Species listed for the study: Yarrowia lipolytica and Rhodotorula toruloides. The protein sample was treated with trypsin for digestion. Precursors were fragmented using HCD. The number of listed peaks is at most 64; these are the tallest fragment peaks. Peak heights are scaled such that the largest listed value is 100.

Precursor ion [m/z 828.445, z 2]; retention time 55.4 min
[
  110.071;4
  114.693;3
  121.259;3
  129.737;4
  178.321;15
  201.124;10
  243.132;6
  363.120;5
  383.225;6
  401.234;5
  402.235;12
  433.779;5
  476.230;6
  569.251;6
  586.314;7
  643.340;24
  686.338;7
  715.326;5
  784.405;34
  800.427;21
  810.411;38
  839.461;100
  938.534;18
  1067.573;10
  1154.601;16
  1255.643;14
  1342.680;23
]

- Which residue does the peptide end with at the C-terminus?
  That is lysine (K).

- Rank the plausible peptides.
  1. LSISTSEVPVGPSPSAK - 99%

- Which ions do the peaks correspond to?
  201.124 b2, 383.225 b4-H2O, 401.234 b4, 402.235 y4, 586.314 y6, 643.340 y7, 839.461 y9, 938.534 y10, 1067.573 y11, 1154.601 y12, 1255.643 y13, 1342.680 y14